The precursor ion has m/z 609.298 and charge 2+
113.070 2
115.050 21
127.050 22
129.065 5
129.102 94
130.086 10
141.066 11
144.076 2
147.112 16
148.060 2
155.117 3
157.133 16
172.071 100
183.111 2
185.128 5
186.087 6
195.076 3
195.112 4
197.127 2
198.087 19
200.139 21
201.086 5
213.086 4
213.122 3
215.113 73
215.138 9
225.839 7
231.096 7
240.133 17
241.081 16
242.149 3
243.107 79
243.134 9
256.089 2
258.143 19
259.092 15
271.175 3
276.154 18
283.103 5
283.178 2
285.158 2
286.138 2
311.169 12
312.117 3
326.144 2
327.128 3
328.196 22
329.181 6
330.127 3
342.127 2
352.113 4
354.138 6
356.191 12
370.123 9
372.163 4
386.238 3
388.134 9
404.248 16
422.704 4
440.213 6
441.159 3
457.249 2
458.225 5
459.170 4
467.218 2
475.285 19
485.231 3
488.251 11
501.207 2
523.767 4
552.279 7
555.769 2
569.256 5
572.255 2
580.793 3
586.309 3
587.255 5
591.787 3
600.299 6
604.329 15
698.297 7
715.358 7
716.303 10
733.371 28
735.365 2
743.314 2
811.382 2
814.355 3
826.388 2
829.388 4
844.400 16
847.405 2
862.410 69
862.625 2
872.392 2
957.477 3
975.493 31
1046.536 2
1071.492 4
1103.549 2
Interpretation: GGGAIEEEAKEK
Chance of being right: 99%
PTMs: none | Monoisotopic mass: 1216.5935 Da | Backbone bonds with an ion: 11 of 11 | Protein match: SWI/SNF complex subunit SMARCC2 (SMARCC2, Q8TAQ2) | Organism: Homo sapiens | Neutral mass: 1216.581 Da | Specificity: one end was not made by the enzyme | Residues whose order the peaks leave open: none
Ions assigned:
147.11: y_1
276.15: y_2
404.25: y_3
475.29: y_4
604.33: y_5
733.37: y_6
862.41: y_7
975.49: y_8
488.25: y_8++
1046.54: y_9
523.77: y_9++
1103.55: y_10
552.28: y_10++
580.79: y_11++
115.05: b_2
172.07: b_3
243.11: b_4
356.19: b_5
485.23: b_6
743.31: b_8
814.36: b_9
1071.49: b_11
129.10: y_1-H2O
130.09: y_1-NH3
258.14: y_2-H2O
386.24: y_3-H2O
715.36: y_6-H2O
844.40: y_7-H2O
422.70: y_7-H2O++
957.48: y_8-H2O
467.22: b_6-H2O
144.08: a_3
215.11: a_4
328.20: a_5
600.30: parent-H2O++
129.07: GA internal
157.13: AI-CO internal
185.13: AI internal
186.09: GGA internal
200.14: AK internal
201.09: EA internal
215.14: IE-CO internal
231.10: EE-CO internal
241.08: EE-H2O internal
242.15: GAI internal
243.13: IE internal
259.09: EE internal
311.17: EAK-H2O internal
312.12: EEA-H2O internal
329.18: EAK internal
330.13: EEA internal
370.12: EEE-H2O internal
388.13: EEE internal
458.23: EEAK internal
459.17: EEEA internal

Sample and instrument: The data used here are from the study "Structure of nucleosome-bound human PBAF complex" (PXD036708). The biological source of the sample is Homo sapiens. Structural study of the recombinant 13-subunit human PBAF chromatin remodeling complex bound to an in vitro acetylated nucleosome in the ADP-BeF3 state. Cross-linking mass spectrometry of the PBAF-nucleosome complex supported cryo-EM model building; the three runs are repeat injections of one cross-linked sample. Conditions of this sample: strain: Expi293F; material: purified recombinant PBAF complex bound to acetylated nucleosome; treatment: DSS cross-linking with ADP-BeF3. Proteolytic enzyme: trypsin. The instrument in this experiment was Q Exactive; ions were fragmented by HCD.